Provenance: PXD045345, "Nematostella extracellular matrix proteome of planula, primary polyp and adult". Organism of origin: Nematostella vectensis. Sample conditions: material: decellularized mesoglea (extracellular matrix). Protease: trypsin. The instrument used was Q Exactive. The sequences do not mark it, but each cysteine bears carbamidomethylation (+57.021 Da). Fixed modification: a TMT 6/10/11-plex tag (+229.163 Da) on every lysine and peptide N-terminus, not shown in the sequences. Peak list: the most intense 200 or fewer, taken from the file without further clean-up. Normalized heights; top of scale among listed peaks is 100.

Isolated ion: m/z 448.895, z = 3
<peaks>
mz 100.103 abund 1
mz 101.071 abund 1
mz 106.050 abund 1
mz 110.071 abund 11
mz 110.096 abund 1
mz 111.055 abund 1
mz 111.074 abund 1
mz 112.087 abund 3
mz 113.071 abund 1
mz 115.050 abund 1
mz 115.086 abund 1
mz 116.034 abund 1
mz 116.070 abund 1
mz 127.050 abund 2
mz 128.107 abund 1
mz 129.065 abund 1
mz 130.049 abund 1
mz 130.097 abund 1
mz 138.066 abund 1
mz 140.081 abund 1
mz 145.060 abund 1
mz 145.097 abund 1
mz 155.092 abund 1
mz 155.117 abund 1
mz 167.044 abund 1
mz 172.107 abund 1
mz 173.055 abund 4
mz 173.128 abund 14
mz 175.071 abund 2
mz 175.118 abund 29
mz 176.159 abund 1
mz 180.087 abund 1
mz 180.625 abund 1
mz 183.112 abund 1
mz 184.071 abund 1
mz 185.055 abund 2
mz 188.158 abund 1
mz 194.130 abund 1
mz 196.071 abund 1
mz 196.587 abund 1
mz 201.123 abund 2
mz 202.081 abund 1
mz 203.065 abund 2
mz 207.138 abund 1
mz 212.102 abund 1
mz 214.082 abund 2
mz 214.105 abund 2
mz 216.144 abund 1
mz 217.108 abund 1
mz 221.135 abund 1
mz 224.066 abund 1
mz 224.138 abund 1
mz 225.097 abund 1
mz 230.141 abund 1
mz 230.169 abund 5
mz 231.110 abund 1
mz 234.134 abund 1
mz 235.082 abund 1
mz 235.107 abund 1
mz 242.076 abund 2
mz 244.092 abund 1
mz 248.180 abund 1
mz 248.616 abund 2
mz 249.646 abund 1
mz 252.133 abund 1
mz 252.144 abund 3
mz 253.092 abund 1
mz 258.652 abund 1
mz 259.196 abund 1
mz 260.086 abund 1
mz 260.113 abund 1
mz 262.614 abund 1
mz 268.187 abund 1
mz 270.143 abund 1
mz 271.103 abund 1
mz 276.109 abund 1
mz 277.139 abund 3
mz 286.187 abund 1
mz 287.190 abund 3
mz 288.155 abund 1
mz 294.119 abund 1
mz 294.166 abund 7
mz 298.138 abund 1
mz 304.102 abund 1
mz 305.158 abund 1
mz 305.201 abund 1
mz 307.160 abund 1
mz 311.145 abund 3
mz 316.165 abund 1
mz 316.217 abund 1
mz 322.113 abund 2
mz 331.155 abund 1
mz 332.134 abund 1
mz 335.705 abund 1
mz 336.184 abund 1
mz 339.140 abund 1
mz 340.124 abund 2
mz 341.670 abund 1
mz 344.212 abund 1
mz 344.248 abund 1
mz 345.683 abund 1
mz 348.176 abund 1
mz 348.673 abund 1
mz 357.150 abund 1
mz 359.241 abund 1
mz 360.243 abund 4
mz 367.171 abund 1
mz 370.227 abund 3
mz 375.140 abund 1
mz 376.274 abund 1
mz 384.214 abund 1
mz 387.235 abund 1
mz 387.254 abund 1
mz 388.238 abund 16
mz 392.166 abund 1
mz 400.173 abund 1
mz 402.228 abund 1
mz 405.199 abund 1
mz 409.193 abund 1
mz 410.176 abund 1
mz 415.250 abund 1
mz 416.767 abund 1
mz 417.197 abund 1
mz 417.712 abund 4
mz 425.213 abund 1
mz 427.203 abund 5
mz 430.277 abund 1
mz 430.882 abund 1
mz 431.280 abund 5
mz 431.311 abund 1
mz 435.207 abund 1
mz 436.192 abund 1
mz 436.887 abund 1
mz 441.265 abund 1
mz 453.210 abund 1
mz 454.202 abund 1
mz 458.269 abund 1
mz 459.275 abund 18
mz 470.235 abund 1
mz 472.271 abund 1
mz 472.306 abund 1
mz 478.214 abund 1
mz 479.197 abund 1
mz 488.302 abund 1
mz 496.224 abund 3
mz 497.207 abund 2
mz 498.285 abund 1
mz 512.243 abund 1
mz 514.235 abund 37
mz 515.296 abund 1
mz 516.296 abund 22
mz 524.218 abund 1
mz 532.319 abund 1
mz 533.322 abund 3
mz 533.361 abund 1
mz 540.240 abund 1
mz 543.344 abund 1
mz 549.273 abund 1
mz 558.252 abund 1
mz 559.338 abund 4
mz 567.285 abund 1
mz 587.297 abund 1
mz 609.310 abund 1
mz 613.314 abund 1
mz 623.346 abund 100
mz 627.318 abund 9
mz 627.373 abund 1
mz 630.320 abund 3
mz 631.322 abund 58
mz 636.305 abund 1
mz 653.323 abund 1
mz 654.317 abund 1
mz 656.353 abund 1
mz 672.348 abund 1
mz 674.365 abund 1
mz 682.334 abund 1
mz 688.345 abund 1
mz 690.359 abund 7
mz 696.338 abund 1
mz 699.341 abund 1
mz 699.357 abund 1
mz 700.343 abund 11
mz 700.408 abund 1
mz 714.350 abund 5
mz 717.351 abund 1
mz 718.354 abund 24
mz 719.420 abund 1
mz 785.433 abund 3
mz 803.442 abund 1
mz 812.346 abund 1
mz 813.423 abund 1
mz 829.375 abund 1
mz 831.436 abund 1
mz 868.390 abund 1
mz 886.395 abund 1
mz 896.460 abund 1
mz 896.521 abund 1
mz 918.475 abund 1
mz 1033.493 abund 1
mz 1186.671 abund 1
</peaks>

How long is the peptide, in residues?
It has 11 residues.

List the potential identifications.
GTAGDSLSDHR
How sure: 99%

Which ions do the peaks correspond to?
m/z 101.071: AG-CO internal
m/z 110.071: imm H
m/z 111.074: imm H M+1
m/z 112.087: imm R-NH3
m/z 129.065: AG internal
m/z 145.060: GD-CO internal
m/z 173.055: GD internal
m/z 173.128: SL-CO internal
m/z 175.071: DS-CO internal
m/z 175.118: y1
m/z 183.112: SL-H2O internal
m/z 185.055: DS-H2O internal
m/z 201.123: SL internal
m/z 203.065: DS internal
m/z 214.105: y3++
m/z 225.097: DH-CO internal
m/z 230.169: intact tag
m/z 242.076: GDS-H2O internal
m/z 244.092: AGD internal
m/z 248.616: y4-H2O++
m/z 253.092: DH internal
m/z 259.196: a1
m/z 260.086: GDS internal
m/z 270.143: SLS-H2O internal
m/z 287.190: b1
m/z 288.155: SLS internal
m/z 294.166: y2-H2O
m/z 305.158: y5-H2O++
m/z 322.113: SDH-H2O internal
m/z 340.124: SDH internal
m/z 348.673: y6-H2O++
m/z 360.243: a2
m/z 370.227: b2-H2O
m/z 388.238: b2
m/z 409.193: y3-H2O
m/z 410.176: y3-NH3
m/z 427.203: y3
m/z 431.280: a3
m/z 441.265: b3-H2O
m/z 453.210: LSDH internal
m/z 459.275: b3
m/z 488.302: a4
m/z 496.224: y4-H2O
m/z 497.207: y4-NH3
m/z 498.285: b4-H2O
m/z 514.235: y4
m/z 516.296: b4
m/z 609.310: y5-H2O
m/z 613.314: b5-H2O
m/z 627.318: y5
m/z 631.322: b5
m/z 690.359: a6
m/z 696.338: y6-H2O
m/z 700.343: b6-H2O
m/z 714.350: y6
m/z 718.354: b6
m/z 803.442: a7
m/z 812.346: y7-NH3
m/z 813.423: b7-H2O
m/z 829.375: y7
m/z 831.436: b7
m/z 868.390: y8-H2O
m/z 886.395: y8
m/z 918.475: b8
m/z 1033.493: b9

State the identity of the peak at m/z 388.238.
Peak m/z 388.238 -> b2: the first 2 residues (GT), charge 1+.